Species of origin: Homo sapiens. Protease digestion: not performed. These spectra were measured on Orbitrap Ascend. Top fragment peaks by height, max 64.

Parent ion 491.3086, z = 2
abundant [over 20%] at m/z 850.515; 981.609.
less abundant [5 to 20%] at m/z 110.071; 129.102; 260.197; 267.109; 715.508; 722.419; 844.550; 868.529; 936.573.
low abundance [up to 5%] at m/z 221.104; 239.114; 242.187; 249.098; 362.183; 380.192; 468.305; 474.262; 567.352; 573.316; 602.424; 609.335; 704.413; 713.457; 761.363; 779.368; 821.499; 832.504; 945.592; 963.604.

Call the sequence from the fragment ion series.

For the precursor at m/z 491.3086 in charge state 2+, the neutral mass is 980.603 Da.

y series, read from the C-terminus, beginning at water plus a proton (19.018):
y2 260.197: +241.179 = possibly K + L/I (order not shown)
y 602.424: +342.227 = a gap, not read here
y 715.508: +113.084 = L/I
y 844.550: +129.042 = E
Beyond the last y ion, up to the whole peptide (MH+): 137.06 = H

b ions in order from the N-terminus, measured from a proton (1.007):
b2 267.109: +266.102 = possibly E + H (order not shown)
b3 380.192: +113.083 = L/I
b5 609.335: +229.143 = possibly K + T (order not shown)
b6 722.419: +113.084 = L/I
b7 850.515: +128.096 = K
MH+ minus water minus the last b ion: 113.08 = L/I

Reading, N- to C-terminus: HEL[gap 229.143]LKL (unresolved stretches are given as masses). L is written for L/I.

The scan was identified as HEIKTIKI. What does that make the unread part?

- KT: calculated 229.143, observed 229.143
The whole peptide comes to 980.602 Da, against 980.603 measured.

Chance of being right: 99%
Peak assignments:
110.07  imm H
239.11  a2+
242.19  y2-H2O+
249.10  b2-H2O+
260.20  y2+
267.11  b2+
362.18  b3-H2O+
380.19  b3+
602.42  y5+
609.34  b5+
704.41  b6-H2O+
715.51  y6+
722.42  b6+
832.50  b7-H2O+
844.55  y7+
850.52  b7+
981.61  prec+